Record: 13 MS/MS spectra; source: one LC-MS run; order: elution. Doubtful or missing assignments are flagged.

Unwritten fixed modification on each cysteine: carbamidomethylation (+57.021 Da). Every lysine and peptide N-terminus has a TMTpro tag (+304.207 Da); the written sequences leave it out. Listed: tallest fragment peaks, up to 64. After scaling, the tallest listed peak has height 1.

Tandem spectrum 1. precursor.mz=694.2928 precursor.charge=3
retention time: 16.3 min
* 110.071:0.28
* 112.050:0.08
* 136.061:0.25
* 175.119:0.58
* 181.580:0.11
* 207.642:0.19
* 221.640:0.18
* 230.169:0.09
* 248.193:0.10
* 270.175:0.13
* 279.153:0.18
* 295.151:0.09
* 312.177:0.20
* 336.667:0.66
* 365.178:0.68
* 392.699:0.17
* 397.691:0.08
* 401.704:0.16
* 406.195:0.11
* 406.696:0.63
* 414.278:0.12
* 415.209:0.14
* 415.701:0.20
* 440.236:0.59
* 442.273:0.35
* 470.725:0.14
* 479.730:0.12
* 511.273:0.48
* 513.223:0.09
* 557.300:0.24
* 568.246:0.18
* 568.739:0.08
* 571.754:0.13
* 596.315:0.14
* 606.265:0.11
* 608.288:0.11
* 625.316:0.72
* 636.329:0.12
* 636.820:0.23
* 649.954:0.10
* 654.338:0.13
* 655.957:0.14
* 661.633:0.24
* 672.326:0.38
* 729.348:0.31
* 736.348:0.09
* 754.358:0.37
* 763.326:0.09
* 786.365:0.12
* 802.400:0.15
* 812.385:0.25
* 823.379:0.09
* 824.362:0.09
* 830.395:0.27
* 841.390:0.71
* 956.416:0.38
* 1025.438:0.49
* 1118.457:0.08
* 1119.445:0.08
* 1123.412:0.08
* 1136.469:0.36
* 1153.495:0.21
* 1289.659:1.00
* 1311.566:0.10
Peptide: HDDGTQS[Phospho]DSENAGAHR
Confidence in the match: confident, 99%
Error: -0.1 ppm
Bonds covered: 14 of 15
Labelled peaks: 625.316 y6, 841.390 y8, 365.178 b4^2, 336.667 b3^2, 406.696 b5-H2O^2, 440.236 y4, 175.119 y1, 1025.438 y10-H3PO4, 511.273 y5, 956.416 y9, 672.326 b3, 754.358 y7, 442.273 b1, 729.348 b4, 110.071 immonium H, 830.395 b5, 812.385 b5-H2O, 557.300 b2, 661.633 parent-H3PO4^3, 1153.495 y11-H3PO4, 312.177 y2, 415.701 b5^2, 279.153 b2^2, 221.640 b1^2, 802.400 a5, 470.725 b6-H2O^2, 571.754 b8-H3PO4^2, 414.278 a1, 479.730 b6^2, 608.288 y6-NH3, 1311.566 y13-H3PO4, 736.348 y7-H2O, 513.223 y10-H3PO4^2, 824.362 y8-NH3, 823.379 y8-H2O, 295.151 y2-NH3, 1123.412 y10

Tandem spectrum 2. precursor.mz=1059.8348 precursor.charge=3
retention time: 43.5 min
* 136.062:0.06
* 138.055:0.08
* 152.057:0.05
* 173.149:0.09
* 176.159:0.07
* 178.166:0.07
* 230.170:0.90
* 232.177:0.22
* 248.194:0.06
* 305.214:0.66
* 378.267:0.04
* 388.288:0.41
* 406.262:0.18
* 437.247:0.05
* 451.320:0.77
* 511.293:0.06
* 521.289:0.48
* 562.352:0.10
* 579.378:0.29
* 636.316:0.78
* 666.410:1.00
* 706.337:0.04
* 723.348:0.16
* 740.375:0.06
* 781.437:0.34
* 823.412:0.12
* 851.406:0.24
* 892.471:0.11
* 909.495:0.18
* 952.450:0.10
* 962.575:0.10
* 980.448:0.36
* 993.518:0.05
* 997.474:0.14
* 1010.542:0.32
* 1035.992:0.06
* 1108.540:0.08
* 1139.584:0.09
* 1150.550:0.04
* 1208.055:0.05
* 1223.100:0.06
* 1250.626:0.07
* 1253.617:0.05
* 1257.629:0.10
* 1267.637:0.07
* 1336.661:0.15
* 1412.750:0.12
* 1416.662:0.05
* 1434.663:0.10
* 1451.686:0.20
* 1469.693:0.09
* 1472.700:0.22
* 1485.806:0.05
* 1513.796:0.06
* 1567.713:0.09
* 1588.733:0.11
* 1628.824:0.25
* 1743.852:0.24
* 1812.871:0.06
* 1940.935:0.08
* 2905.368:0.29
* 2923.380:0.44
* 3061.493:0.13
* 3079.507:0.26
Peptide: TDDSQEKTDDS[Phospho]QETQDSQK
Confidence in the match: confident, 99%
Error: +0.3 ppm
Bonds covered: 18 of 18
Labelled peaks: 666.410 y3, 636.316 b3, 451.320 y1, 305.214 intact tag, 521.289 b2, 980.448 b6, 781.437 y4, 1010.542 y6, 579.378 y2, 1628.824 b9, 1743.852 b10, 851.406 b5, 1451.686 y10-H3PO4, 406.262 b1, 909.495 y5, 723.348 b4, 1336.661 y9-H3PO4, 823.412 a5, 1412.750 b7, 892.471 y5-NH3, 562.352 y2-NH3, 952.450 a6, 1139.584 y7, 1940.935 b12-H3PO4, 1250.626 y8-NH3, 1267.637 y8, 1513.796 b8, 1812.871 b11-H3PO4, 993.518 y6-NH3, 1485.806 a8, 378.267 a1

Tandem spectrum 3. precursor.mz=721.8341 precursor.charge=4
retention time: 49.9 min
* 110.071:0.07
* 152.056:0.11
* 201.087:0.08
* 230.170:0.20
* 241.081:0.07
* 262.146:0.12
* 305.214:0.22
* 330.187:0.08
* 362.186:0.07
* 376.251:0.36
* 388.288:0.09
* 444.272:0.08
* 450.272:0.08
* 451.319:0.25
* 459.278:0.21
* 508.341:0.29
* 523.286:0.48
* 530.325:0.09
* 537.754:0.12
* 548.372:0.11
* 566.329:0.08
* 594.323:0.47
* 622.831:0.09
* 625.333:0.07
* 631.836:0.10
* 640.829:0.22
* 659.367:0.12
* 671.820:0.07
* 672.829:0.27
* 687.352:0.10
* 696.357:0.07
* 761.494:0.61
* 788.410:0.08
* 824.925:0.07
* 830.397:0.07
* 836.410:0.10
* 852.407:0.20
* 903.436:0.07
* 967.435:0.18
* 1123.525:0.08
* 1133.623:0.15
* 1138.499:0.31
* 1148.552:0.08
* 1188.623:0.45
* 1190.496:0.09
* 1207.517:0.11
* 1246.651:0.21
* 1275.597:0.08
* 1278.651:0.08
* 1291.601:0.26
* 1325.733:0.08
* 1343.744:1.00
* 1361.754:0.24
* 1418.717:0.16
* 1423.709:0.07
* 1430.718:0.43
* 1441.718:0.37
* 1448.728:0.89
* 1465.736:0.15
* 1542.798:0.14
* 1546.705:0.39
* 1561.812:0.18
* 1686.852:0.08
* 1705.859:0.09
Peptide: AM[Oxidation]AEEDNGSIGEETDSS[Phospho]PGRK
Confidence in the match: leaning, 70%
Could also be: AM[Oxidation]AEEDNGSIGEETDS[Phospho]SPGRK - doubtful, 25%
The peaks do not settle the modification site.
Labelled peaks (best match): 1448.728 y11-H3PO4, 761.494 y4, 523.286 b2, 594.323 b3, 1546.705 y11, 376.251 b1, 1138.499 b8, 451.319 y1, 305.214 intact tag, 459.278 y6-H3PO4^2, 852.407 b5, 1561.812 y12-H3PO4, 967.435 b6, 1133.623 y8-H3PO4, 659.367 b4-CH4SO, 1207.517 b9-H2O, 631.836 y9-H3PO4^2, 530.325 b3-CH4SO, 1705.859 y14-H3PO4, 788.410 b5-CH4SO, 201.087 AE internal, 566.329 a3, 671.820 y9-H2O^2, 696.357 y10-H3PO4^2, 830.397 y12^2, 824.925 y13-H3PO4^2, 903.436 b6-CH4SO

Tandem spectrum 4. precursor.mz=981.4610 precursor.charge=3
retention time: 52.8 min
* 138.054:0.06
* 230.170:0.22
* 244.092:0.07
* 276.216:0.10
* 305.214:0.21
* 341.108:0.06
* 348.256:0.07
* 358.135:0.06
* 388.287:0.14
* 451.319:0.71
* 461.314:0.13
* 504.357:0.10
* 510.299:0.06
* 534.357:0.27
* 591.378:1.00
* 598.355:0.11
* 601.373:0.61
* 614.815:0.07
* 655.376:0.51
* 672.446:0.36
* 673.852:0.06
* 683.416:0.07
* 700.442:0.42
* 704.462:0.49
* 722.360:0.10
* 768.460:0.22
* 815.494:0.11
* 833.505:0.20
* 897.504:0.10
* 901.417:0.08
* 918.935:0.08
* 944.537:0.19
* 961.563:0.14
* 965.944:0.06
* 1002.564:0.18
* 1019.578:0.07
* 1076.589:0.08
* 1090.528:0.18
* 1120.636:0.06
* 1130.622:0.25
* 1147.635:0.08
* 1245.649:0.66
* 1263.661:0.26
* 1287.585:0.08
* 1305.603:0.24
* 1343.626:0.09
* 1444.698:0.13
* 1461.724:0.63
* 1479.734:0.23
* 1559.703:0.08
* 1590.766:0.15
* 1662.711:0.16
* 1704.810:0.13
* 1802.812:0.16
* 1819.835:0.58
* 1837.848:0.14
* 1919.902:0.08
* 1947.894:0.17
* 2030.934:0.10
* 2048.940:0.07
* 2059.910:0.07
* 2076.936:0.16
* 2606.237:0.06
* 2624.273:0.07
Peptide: RAS[Phospho]VSTNQDTDENDQELGM[Oxidation]K
Confidence in the match: tentative, 50%
Could also be: RASVS[Phospho]TNQDTDENDQELGM[Oxidation]K - doubtful, 30%; RASVST[Phospho]NQDTDENDQELGM[Oxidation]K - doubtful, 15%
The peaks do not settle the modification site.
Labelled peaks (best match): 591.378 y3-CH4SO, 451.319 y1, 1245.649 b9-H3PO4, 1461.724 b11-H3PO4, 601.373 b3-H3PO4, 1819.835 b14-H3PO4, 655.376 y3, 704.462 y4-CH4SO, 700.442 b4-H3PO4, 534.357 y2-CH4SO, 1130.622 b8-H3PO4, 768.460 y4, 305.214 intact tag, 833.505 y5-CH4SO, 1002.564 b7-H3PO4, 1947.894 b15-H3PO4, 2076.936 b16-H3PO4, 1590.766 b12-H3PO4, 961.563 y6-CH4SO, 461.314 b1, 1704.810 b13-H3PO4, 598.355 y2, 504.357 a2, 897.504 y5, 1343.626 b9, 1559.703 b11, 1076.589 y7-CH4SO, 244.092 QD internal, 673.852 b10-H3PO4^2, 358.135 NQD internal

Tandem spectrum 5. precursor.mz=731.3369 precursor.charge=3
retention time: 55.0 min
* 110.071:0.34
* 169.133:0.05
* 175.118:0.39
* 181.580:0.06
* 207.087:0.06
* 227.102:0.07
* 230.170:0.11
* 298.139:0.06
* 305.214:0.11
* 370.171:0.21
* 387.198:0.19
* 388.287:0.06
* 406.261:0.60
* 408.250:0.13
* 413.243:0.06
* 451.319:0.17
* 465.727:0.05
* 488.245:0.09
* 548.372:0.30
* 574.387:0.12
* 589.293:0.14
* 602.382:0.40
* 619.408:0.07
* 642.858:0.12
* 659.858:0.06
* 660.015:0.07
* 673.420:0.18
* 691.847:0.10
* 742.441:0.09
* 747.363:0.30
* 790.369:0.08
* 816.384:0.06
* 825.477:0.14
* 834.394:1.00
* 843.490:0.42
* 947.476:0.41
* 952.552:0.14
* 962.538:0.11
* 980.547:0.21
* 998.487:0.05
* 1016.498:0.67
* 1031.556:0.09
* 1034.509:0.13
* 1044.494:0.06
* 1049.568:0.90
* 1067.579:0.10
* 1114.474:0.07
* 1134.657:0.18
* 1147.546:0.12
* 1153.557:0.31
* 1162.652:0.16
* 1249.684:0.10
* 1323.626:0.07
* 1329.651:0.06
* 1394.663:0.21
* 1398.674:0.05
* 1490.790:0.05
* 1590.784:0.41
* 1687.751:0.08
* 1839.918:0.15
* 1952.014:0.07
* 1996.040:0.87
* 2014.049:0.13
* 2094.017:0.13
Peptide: TPVAS[Phospho]THS[Phospho]ISSATTPDR
Confidence in the match: fairly confident, 90%
Could also be: TPVAST[Phospho]HS[Phospho]ISSATTPDR - doubtful, 10%
The peaks do not settle the modification site.
Error: +0.2 ppm
Bonds covered: 11 of 16
Labelled peaks (best match): 834.394 y8, 1016.498 y10-H3PO4, 406.261 b1, 843.490 b6-H3PO4, 947.476 y9, 602.382 b3, 175.118 y1, 110.071 immonium H, 1153.557 y11-H3PO4, 747.363 y7, 370.171 y3-NH3, 980.547 b7-H3PO4, 387.198 y3, 673.420 b4, 589.293 y5, 1147.546 b8-H3PO4, 574.387 a3, 305.214 intact tag, 742.441 b5-H3PO4, 488.245 y4, 1114.474 y10, 816.384 y8-H2O, 465.727 y9-NH3^2

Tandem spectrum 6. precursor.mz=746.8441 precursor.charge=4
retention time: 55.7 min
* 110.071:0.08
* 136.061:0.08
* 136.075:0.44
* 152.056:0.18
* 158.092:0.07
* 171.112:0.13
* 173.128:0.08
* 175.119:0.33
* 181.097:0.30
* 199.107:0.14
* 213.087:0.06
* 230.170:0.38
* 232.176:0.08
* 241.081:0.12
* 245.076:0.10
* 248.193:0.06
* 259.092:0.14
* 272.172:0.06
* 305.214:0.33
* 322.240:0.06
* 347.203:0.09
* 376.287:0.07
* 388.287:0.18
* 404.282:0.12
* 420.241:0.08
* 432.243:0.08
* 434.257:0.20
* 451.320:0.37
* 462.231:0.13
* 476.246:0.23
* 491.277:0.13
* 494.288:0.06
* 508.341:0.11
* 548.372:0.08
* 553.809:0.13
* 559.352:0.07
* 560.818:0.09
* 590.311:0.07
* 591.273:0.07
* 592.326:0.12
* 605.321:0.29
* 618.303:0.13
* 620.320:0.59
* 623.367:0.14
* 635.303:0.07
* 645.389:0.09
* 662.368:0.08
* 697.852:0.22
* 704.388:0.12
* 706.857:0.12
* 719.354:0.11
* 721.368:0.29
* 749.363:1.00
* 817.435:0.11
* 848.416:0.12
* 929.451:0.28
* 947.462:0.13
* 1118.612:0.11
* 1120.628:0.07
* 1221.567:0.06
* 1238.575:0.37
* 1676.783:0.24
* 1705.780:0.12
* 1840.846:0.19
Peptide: EGEEPTVYS[Phospho]DDEEPKDETAR
Confidence in the match: leaning, 75%
Could also be: EGEEPTVY[Phospho]SDDEEPKDETAR - doubtful, 20%
The peaks do not settle the modification site.
Labelled peaks (best match): 749.363 b4, 620.320 b3, 136.075 immonium Y, 175.119 y1, 305.214 intact tag, 721.368 a4, 929.451 b6-H2O, 476.246 y4, 434.257 b1, 1840.846 y13-H3PO4, 491.277 b2, 947.462 b6, 592.326 a3, 560.818 y7^2, 645.389 PKD internal, 347.203 y3, 158.092 y1-NH3, 591.273 y5, 1120.628 y7

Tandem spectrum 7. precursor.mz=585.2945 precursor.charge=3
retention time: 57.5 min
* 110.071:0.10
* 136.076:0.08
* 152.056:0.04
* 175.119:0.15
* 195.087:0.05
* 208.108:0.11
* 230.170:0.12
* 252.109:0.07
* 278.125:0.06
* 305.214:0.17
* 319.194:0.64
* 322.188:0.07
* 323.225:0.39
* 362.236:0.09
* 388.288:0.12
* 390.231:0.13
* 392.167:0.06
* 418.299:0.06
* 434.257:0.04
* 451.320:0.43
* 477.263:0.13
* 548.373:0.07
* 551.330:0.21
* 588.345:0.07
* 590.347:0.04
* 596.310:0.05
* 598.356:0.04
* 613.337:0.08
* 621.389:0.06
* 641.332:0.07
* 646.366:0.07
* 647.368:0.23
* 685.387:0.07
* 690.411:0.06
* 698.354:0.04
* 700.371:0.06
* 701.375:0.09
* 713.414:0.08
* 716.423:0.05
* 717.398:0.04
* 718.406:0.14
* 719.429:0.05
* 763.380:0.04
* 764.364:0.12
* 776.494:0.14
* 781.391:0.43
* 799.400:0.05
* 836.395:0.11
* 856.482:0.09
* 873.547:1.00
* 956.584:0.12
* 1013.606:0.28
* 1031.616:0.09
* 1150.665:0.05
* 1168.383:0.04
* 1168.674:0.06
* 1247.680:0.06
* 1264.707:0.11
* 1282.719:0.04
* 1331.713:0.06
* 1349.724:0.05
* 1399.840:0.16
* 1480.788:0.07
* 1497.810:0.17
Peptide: GDLGASS[Phospho]PSM[Oxidation]K
Confidence in the match: leaning, 80%
Could also be: GDLGAS[Phospho]SPSM[Oxidation]K - doubtful, 10%
The peaks do not settle the modification site.
Labelled peaks (best match): 451.320 y1, 647.368 b4, 305.214 intact tag, 718.406 b5, 477.263 b2, 362.236 b1, 685.387 y3, 690.411 a5, 621.389 y3-CH4SO, 590.347 b3, 598.356 y2

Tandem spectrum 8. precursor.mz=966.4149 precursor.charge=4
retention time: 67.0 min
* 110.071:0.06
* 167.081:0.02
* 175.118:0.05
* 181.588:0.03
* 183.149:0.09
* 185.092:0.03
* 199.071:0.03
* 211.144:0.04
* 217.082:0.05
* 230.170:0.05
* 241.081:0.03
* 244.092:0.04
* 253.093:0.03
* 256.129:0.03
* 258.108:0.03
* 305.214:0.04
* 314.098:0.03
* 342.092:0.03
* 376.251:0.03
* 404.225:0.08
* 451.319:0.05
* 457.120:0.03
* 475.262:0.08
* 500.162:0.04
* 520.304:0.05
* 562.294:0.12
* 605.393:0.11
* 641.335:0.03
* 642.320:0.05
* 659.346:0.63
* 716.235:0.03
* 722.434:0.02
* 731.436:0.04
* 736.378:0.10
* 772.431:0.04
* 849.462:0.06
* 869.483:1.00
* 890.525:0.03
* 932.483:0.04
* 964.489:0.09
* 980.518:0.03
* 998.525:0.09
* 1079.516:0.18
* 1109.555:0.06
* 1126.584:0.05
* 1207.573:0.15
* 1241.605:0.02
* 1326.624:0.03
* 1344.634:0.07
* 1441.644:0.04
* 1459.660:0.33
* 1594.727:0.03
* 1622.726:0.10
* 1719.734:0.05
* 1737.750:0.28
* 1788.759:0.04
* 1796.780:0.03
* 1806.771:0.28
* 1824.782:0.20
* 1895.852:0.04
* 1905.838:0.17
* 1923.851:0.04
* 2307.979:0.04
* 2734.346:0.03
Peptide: SQSELDDQHDYDSVAS[Phospho]DEDTDQEPLPSAGATR
Confidence in the match: fairly confident, 90%
Could also be: SQSELDDQHDYDSVASDEDT[Phospho]DQEPLPSAGATR - doubtful, 5%
The peaks do not settle the modification site.
Error: +0.2 ppm
Bonds covered: 22 of 31
Labelled peaks (best match): 869.483 y9, 659.346 y7, 1459.660 b10, 1806.771 b13-H2O, 1737.750 b12, 1824.782 b13, 1079.516 b7, 1905.838 b14-H2O, 1207.573 b8, 562.294 y6, 1622.726 b11, 736.378 b4, 964.489 b6, 183.149 PL-CO internal, 998.525 y10, 404.225 y4, 475.262 y5, 1344.634 b9, 849.462 b5, 110.071 immonium H, 1109.555 y11-NH3, 642.320 y7-NH3, 1719.734 b12-H2O, 217.082 SE internal, 175.118 y1, 1126.584 y11, 520.304 b2, 1441.644 b10-H2O, 772.431 y8, 305.214 intact tag, 1895.852 a14, 1923.851 b14, 2307.979 b18-H3PO4, 211.144 PL internal, 244.092 DQ internal, 1594.727 a11, 980.518 y10-H2O, 258.108 QE internal, 199.071 SE-H2O internal, 1326.624 b9-H2O, 253.093 HD internal, 641.335 y7-H2O, 185.092 PS internal, 1796.780 a13, 256.129 PSA internal, 1241.605 y12, 167.081 PS-H2O internal

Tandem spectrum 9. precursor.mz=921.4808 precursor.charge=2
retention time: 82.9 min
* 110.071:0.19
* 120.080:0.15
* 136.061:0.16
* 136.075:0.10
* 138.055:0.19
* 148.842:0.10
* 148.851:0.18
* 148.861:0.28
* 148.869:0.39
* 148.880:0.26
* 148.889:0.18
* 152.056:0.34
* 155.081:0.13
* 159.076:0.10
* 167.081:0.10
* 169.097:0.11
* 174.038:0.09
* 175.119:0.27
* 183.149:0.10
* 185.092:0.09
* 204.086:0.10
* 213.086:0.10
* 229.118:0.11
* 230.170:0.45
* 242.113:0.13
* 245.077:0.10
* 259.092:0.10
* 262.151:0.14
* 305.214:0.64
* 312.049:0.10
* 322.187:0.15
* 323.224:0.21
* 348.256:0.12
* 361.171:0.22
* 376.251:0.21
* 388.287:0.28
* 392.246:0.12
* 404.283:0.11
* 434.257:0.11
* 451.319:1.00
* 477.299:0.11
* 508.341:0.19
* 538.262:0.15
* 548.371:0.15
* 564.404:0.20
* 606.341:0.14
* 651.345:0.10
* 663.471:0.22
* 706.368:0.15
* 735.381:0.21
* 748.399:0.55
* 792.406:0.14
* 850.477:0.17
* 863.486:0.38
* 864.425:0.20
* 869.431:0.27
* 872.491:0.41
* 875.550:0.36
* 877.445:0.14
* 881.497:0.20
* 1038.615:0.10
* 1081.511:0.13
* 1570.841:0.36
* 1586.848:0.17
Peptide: SSGTS[Phospho]YPDVLK
Confidence in the match: tentative, 40%
Could also be: SSGT[Phospho]SYPDVLK - doubtful, 30%; SS[Phospho]GTSYPDVLK - doubtful, 25%
The peaks do not settle the modification site.
Labelled peaks (best match): 451.319 y1, 305.214 intact tag, 872.491 parent-H3PO4^2, 875.550 y5, 869.431 b6-H3PO4, 663.471 y3, 564.404 y2, 706.368 b5-H3PO4, 1081.511 b8-H3PO4, 392.246 b1, 1038.615 y6, 136.075 immonium Y

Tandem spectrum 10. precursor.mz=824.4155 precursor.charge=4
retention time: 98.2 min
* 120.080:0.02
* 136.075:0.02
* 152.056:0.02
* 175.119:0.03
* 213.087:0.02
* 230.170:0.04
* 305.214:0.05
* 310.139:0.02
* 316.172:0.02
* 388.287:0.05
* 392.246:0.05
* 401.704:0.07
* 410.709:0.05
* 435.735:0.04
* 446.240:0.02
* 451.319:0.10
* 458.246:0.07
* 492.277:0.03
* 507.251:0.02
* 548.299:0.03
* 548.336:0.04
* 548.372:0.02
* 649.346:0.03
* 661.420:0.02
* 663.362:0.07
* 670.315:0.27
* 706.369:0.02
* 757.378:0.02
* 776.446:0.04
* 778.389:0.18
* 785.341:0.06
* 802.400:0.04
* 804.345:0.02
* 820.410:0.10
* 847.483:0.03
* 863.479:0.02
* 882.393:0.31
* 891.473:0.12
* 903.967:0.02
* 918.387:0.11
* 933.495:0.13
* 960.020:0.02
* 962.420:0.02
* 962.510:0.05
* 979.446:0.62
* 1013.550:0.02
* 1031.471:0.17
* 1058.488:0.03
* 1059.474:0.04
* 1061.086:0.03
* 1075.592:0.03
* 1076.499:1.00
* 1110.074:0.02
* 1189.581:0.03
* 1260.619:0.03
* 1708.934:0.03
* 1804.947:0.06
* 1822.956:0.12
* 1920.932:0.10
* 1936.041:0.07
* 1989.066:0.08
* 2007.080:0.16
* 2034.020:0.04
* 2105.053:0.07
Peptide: SS[Phospho]STGNLLDKDDLALPPPDYGTSSR
Confidence in the match: tentative, 45%
Could also be: SSS[Phospho]TGNLLDKDDLALPPPDYGTSSR - tentative, 40%; SSST[Phospho]GNLLDKDDLALPPPDYGTSSR - doubtful, 10%
The peaks do not settle the modification site.
Labelled peaks (best match): 1076.499 y10, 979.446 y9, 882.393 y8, 670.315 y6, 778.389 DKDD internal, 1031.471 b7, 933.495 b7-H3PO4, 918.387 b6, 820.410 b6-H3PO4, 663.362 DKD internal, 785.341 y7, 392.246 b1, 305.214 intact tag, 548.336 DK internal, 776.446 LDKD internal, 1059.474 y10-NH3, 548.299 b3-H3PO4, 1061.086 b15-H3PO4^2, 175.119 y1, 1058.488 y10-H2O, 1260.619 y12, 1189.581 y11, 649.346 b4-H3PO4, 1708.934 b11-H3PO4, 507.251 y5, 962.420 y9-NH3, 213.087 PD internal, 661.420 LDK internal, 903.967 b11^2, 804.345 b5, 706.369 b5-H3PO4, 136.075 immonium Y, 310.139 PPD internal, 1110.074 b15^2

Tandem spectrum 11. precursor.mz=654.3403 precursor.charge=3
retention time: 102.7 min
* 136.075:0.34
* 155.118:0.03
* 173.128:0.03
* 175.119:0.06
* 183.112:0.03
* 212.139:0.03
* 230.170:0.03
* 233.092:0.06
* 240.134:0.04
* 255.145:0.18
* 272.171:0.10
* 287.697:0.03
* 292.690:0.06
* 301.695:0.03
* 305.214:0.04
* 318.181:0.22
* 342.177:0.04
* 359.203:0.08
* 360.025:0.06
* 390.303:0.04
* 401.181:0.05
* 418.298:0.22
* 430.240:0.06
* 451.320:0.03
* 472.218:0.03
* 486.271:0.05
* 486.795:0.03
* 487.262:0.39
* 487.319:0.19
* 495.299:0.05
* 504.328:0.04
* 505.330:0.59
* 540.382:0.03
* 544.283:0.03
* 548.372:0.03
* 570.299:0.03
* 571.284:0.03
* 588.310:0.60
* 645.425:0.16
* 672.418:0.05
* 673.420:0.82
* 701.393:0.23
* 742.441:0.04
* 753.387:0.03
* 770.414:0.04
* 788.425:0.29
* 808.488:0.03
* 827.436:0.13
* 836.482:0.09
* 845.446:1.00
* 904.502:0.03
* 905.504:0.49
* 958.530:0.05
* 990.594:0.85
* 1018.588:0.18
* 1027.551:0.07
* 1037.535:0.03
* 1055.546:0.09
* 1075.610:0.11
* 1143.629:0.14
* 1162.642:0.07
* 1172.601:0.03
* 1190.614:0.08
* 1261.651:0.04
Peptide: LSPAYS[Phospho]LGSLTGASPR
Confidence in the match: confident, 99%
Error: -0.0 ppm
Bonds covered: 14 of 15
Labelled peaks: 845.446 y9, 673.420 b4, 588.310 y6, 505.330 b2, 905.504 b6-H3PO4, 487.262 y5, 136.075 immonium Y, 788.425 y8, 701.393 y7, 418.298 b1, 487.319 b2-H2O, 1018.588 b7-H3PO4, 255.145 y2-NH3, 645.425 a4, 827.436 y9-H2O, 1075.610 b8-H3PO4, 272.171 y2, 836.482 b5, 1190.614 y12-H3PO4, 359.203 y3, 1162.642 b9-H3PO4, 1027.551 y11-H3PO4, 430.240 y4, 175.119 y1, 958.530 y10, 342.177 y3-NH3, 390.303 a1, 1261.651 y13-H3PO4, 770.414 y8-H2O, 305.214 intact tag, 808.488 a5, 570.299 y6-H2O, 571.284 y6-NH3

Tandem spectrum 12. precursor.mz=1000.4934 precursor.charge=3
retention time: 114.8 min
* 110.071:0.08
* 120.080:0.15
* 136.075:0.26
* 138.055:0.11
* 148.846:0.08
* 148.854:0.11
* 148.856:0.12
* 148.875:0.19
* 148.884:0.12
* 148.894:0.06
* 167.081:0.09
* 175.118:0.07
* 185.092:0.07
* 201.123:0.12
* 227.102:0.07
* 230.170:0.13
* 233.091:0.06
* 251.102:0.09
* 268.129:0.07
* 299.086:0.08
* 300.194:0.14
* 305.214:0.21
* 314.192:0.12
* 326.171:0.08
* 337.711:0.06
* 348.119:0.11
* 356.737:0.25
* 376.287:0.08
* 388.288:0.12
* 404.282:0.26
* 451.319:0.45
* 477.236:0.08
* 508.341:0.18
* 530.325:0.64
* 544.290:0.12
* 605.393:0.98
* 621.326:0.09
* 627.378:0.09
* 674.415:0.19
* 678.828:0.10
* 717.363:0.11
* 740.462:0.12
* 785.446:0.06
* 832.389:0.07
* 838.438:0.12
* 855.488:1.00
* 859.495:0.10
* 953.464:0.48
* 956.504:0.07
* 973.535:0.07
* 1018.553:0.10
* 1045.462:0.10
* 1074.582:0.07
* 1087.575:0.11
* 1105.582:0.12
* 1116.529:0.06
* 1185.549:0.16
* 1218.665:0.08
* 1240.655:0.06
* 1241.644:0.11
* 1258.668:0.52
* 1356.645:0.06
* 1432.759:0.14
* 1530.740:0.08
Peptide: VGS[Phospho]PLDYSLVDLPSTNGQS[Phospho]PGK
Confidence in the match: confident, 99%
Error: -0.1 ppm
Bonds covered: 9 of 21
Labelled peaks: 855.488 b6-H3PO4, 605.393 y3, 530.325 b3-H3PO4, 1258.668 y10-H3PO4, 953.464 b6, 451.319 y1, 136.075 immonium Y, 404.282 b1, 305.214 intact tag, 674.415 y4-H3PO4, 508.341 y2, 1185.549 b8-H2O, 1432.759 b11-H3PO4, 740.462 b5-H3PO4, 838.438 b5, 201.123 SL internal, 1105.582 b8-H3PO4, 678.828 y10^2, 859.495 y6-H3PO4, 1018.553 b7-H3PO4, 167.081 PS-H2O internal, 627.378 b4-H3PO4, 251.102 YS internal, 326.171 PLD internal, 376.287 a1, 1218.665 b9-H3PO4, 1530.740 b11, 185.092 PS internal, 1074.582 y8-H3PO4, 973.535 y7-H3PO4, 1356.645 y10, 337.711 y4-H3PO4^2, 233.091 YS-H2O internal, 1116.529 b7

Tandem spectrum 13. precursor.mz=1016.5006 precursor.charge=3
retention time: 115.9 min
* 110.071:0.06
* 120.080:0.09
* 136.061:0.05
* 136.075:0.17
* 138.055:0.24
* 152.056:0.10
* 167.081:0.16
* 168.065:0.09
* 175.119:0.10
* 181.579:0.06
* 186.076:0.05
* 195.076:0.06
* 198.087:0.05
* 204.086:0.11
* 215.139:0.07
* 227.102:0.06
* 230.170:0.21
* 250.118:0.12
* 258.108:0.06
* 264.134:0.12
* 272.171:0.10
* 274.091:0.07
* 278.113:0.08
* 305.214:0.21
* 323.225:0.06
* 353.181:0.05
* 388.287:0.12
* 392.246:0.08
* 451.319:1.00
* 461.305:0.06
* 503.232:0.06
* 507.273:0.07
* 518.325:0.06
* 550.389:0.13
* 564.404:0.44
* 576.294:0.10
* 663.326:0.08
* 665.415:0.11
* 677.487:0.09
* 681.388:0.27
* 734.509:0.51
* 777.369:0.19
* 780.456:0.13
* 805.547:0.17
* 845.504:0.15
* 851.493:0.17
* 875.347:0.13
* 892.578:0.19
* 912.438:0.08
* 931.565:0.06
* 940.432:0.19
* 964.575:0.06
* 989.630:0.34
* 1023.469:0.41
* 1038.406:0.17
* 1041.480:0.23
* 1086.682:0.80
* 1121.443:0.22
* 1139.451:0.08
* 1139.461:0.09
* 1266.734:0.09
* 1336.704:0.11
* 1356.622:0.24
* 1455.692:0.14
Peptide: SDS[Phospho]SGGYTLSDVIQS[Phospho]PPSAGLLK
Confidence in the match: leaning, 70%
Could also be: SDSS[Phospho]GGYTLSDVIQS[Phospho]PPSAGLLK - doubtful, 30%
The peaks do not settle the modification site.
Labelled peaks (best match): 451.319 y1, 1086.682 y8, 734.509 y4, 564.404 y2, 989.630 y7, 1356.622 b11-H3PO4, 1041.480 b8-H3PO4, 1121.443 b8-H2O, 305.214 intact tag, 940.432 b7-H3PO4, 777.369 b6-H3PO4, 892.578 y6, 136.075 immonium Y, 805.547 y5, 1038.406 b7, 1455.692 b12-H3PO4, 875.347 b6, 576.294 b3-H3PO4, 1139.461 b8, 677.487 y3, 663.326 b4-H3PO4, 278.113 GGY internal, 392.246 b1, 507.273 b2, 215.139 TL internal, 353.181 PPSA internal

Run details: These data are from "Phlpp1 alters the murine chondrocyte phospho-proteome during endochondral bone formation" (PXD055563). The material is from Mus musculus. Experimental condition: material: chondrocytes; extract: phosphopeptide enriched (Fe-NTA); fraction: 08. enzyme=trypsin. Spectra from Orbitrap Fusion Lumos.